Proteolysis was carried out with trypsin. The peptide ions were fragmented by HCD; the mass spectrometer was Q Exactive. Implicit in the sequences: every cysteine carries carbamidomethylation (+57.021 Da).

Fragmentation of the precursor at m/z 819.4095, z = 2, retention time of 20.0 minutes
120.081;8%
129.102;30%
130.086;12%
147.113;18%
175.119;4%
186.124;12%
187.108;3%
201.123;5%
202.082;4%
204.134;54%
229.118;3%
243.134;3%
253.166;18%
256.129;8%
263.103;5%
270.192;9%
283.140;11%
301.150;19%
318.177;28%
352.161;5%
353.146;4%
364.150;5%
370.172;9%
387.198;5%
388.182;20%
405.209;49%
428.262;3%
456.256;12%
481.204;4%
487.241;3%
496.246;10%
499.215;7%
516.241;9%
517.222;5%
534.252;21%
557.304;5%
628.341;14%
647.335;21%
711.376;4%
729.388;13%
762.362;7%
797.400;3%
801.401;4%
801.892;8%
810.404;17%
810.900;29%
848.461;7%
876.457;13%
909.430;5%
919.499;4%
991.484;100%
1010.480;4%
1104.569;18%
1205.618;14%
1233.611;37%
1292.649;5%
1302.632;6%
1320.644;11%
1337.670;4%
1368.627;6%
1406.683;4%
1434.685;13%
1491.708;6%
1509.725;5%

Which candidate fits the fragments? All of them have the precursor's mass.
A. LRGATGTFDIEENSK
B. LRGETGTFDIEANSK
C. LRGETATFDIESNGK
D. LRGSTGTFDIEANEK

C. Matched b and y ions stand at 4 for A, 6 for B, 23 for C and 4 for D.

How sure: 0.99
Annotated peaks: y1 at 147.11, y2 at 204.13, y3 at 318.18, y4 at 405.21, y5 at 534.25, y6 at 647.34, y7 at 762.36, y8 at 909.43, y9 at 1010.48, y13 at 1368.63, b2 at 270.19, b4 at 456.26, b5 at 557.30, b6 at 628.34, b7 at 729.39, b8 at 876.46, b9 at 991.48, b9(2+) at 496.25, b10 at 1104.57, b11 at 1233.61, b12 at 1320.64, b13 at 1434.69, b14 at 1491.71, y1-H2O at 129.10, y1-NH3 at 130.09, y2-H2O at 186.12, y2-NH3 at 187.11, y3-NH3 at 301.15, y4-H2O at 387.20, y4-NH3 at 388.18, y5-H2O at 516.24, y5-NH3 at 517.22, b2-NH3 at 253.17, b7-H2O at 711.38, b9-H2O(2+) at 487.24, b12-H2O at 1302.63, a4 at 428.26, a8 at 848.46, a11 at 1205.62, a12 at 1292.65, a13 at 1406.68, precursor-H2O(2+) at 810.40, precursor-NH3(2+) at 810.90, int(DI-CO) at 201.12, int(SN) at 202.08, int(DI) at 229.12, int(IE) at 243.13, int(FD) at 263.10, int(TFD) at 364.15, imm F at 120.08